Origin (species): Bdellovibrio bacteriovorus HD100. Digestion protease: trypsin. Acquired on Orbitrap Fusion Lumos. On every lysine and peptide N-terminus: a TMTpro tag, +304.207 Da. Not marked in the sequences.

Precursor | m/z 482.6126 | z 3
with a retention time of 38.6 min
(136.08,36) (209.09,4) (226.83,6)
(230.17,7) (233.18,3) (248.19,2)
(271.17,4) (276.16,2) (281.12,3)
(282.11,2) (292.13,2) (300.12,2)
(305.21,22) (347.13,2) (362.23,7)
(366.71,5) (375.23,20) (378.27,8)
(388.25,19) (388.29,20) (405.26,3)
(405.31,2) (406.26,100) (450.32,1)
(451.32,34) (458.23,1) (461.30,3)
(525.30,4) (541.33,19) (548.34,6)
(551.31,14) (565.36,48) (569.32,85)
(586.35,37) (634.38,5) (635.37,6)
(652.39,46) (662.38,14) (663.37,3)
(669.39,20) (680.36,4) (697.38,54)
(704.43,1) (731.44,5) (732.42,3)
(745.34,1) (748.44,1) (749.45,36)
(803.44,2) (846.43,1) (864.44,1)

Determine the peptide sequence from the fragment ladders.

The precursor ion (m/z 482.6126, charge 3+) has a neutral mass of 1444.816 Da.

The y series goes from the C-terminus, and its starting value is water plus a proton (19.018):
y1 451.32: +432.30 = K(+304.21)
y2 565.36: +114.04 = N
y3 652.39: +87.03 = S
y4 749.45: +97.06 = P
Intact peptide (MH+) less the final y ion: 696.37 = an unresolved gap

Take a proton (1.007) as the start and read the b series from the N-terminus:
b1 406.26: +405.25 = T with the terminal +304.21
b2 569.32: +163.06 = Y
b3 697.38: +128.06 = Q

For the matched peptide, TYQPSNK, the calculated mass is 1444.817 Da.

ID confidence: 99%
Peak assignments: 451.32 y1 | 565.36 y2 | 652.39 y3 | 749.45 y4 | 375.23 y4++ | 406.26 b1 | 569.32 b2 | 697.38 b3 | 548.34 y2-NH3 | 634.38 y3-H2O | 635.37 y3-NH3 | 731.44 y4-H2O | 732.42 y4-NH3 | 366.71 y4-NH3++ | 551.31 b2-H2O | 680.36 b3-NH3 | 864.44 b5-NH3 | 378.27 a1 | 541.33 a2 | 669.39 a3 | 292.13 internal-YQ | 136.08 imm. Y | 305.21 intact tag